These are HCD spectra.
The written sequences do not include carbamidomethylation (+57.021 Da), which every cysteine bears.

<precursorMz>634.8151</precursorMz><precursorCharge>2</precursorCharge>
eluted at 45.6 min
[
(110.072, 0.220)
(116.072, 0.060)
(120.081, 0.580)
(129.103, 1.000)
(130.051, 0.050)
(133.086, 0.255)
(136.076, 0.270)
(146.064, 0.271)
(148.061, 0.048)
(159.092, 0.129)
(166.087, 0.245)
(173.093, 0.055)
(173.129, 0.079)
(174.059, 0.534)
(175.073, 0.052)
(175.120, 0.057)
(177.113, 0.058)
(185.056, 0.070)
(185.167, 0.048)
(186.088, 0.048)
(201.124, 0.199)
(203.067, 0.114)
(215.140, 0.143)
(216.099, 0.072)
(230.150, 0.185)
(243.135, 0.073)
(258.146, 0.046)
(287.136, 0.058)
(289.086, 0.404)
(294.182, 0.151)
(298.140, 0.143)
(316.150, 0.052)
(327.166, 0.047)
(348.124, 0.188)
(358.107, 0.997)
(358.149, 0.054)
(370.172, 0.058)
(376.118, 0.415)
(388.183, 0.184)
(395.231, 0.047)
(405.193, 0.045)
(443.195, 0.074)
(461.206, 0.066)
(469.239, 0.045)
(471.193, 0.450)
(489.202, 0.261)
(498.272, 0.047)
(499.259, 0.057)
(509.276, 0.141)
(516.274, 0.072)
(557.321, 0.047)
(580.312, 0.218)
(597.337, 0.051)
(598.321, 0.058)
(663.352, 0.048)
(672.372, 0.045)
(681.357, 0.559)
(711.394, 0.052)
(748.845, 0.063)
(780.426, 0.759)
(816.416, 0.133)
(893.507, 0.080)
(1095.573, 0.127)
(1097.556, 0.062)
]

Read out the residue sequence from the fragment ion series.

The uncharged mass of the precursor at m/z 634.8151 (2+) is 1267.616 Da.

For the y series, read from the C-terminus and start from water plus a proton (19.018):
y1 166.087: +147.069 = F
y2 294.182: +128.095 = K
y3 395.231: +101.049 = T
y4 509.276: +114.045 = N
y5 580.312: +71.036 = A
y6 681.357: +101.045 = T
y7 780.426: +99.069 = V
y8 893.507: +113.081 = L/I
y10 1095.573: +202.066 = perhaps A + M, or D + S (order unknown)
MH+ - last y ion: 173.05 = M with the terminal +42.01

b series, read from the N-terminus, starting from a proton (1.007):
b1 174.059: +173.052 = M with the terminal +42.01
b2 289.086: +115.027 = D
b3 376.118: +87.032 = S
b4 489.202: +113.084 = L/I

Matched peptide: [+42.0106]-MDSLVTANTKF. Calculated mass: 1267.612 Da. These steps cannot tell L from I.

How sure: confident, 99%
Ion assignments:
166.087: y1
294.182: y2
395.231: y3
509.276: y4
580.312: y5
681.357: y6
780.426: y7
893.507: y8
1095.573: y10
174.059: b1
289.086: b2
376.118: b3
489.202: b4
663.352: y6-H2O
358.107: b3-H2O
471.193: b4-H2O
146.064: a1
348.124: a3
461.206: a4
173.093: internal-TA
173.129: internal-SL-CO
175.073: internal-DS-CO
185.056: internal-DS-H2O
186.088: internal-AN
201.124: internal-SL
203.067: internal-DS
216.099: internal-NT
230.150: internal-TK
287.136: internal-TAN
298.140: internal-DSL-H2O
316.150: internal-DSL
388.183: internal-TANT
120.081: F immonium